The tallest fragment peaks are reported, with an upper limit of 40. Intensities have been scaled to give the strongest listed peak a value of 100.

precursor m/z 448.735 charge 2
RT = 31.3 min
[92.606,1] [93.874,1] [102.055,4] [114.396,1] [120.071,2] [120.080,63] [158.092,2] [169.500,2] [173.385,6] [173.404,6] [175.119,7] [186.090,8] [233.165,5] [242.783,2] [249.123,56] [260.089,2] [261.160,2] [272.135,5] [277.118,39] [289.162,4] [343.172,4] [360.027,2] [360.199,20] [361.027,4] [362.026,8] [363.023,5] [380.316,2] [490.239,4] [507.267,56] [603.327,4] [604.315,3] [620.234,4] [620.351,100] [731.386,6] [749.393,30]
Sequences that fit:
* FELFANR - 0.99
Modified residues: none | Elemental formula: C42H61N11O11 | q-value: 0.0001 | Source protein: Peptidyl-prolyl cis-trans isomerase (ppiB, A0A0D8FWD5) | Location: 51-57 | Organism: Ferrimicrobium acidiphilum | Stretches of unproven order: none
Fragment matches:
[92.606,1][?] [93.874,1][?] [102.055,4][immonium E] [114.396,1][?] [120.071,2][?] [120.080,63][immonium F] [158.092,2][y(1)-NH3] [169.500,2][?] [173.385,6][?] [173.404,6][?] [175.119,7][y(1)] [186.090,8][?] [233.165,5][int. LF-CO] [242.783,2][?] [249.123,56][a(2)] [260.089,2][?] [261.160,2][int. LF] [272.135,5][y(2)-NH3] [277.118,39][b(2)] [289.162,4][y(2)] [343.172,4][y(3)-NH3] [360.027,2][?] [360.199,20][y(3)] [361.027,4][?] [362.026,8][?] [363.023,5][?] [380.316,2][?] [490.239,4][y(4)-NH3] [507.267,56][y(4)] [603.327,4][y(5)-NH3] [604.315,3][?] [620.234,4][?] [620.351,100][y(5)] [731.386,6][y(6)-H2O] [749.393,30][y(6)]

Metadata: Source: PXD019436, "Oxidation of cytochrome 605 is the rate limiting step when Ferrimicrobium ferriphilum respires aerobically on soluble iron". The sample derives from Ferrimicrobium acidiphilum DSM 19497. Sample details: run type: fraction series; strain: DSM 19497; material: cells; fraction: basic reverse phase fraction 12. Enzymatic digestion was performed using trypsin. How were the spectra acquired? On Orbitrap Fusion, using HCD.